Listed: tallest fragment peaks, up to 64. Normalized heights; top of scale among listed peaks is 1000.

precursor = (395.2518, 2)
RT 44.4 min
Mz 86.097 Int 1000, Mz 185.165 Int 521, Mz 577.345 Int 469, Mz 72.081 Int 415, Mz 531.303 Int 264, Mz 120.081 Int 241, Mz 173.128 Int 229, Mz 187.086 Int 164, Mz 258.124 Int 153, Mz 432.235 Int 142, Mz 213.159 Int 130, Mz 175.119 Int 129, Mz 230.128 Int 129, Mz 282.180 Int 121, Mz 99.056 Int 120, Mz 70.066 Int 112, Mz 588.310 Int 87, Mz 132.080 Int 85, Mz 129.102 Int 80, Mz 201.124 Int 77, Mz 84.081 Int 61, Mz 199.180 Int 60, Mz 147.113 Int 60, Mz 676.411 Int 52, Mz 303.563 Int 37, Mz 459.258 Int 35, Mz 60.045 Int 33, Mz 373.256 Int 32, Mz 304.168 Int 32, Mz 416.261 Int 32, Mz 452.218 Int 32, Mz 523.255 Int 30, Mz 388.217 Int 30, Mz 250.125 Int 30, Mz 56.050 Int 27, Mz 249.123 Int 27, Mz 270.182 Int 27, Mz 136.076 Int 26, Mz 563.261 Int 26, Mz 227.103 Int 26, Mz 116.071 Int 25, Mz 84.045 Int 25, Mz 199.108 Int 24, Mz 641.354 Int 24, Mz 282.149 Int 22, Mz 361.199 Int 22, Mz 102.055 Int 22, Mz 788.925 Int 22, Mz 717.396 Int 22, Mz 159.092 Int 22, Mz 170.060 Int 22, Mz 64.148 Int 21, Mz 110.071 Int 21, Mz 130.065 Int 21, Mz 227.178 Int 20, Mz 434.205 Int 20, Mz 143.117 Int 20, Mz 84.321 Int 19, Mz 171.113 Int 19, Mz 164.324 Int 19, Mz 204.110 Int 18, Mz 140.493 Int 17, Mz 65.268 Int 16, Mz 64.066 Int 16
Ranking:
1) LVGFVVR | fairly high
Modifications: none
Matched intensity: 52%
Bonds covered: 5 of 6
Organism: Bos taurus
Annotated peaks: y(1) = 175.119; y(3) = 373.256; y(5) = 577.345; y(6) = 676.411; b(2) = 213.159; b(3) = 270.182; a(2) = 185.165; internal VGF = 304.168; Imm-V = 72.081; Imm-L/I = 86.097; Imm-F = 120.081

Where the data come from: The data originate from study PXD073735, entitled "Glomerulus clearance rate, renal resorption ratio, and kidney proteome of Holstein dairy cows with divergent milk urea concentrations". Sample organism: Bos taurus. Experimental condition: strain: German Holstein; material: kidney cortex and medulla; medium: total mixed ration, 15% crude protein. enzyme=trypsin. Instrument | Q Exactive HF.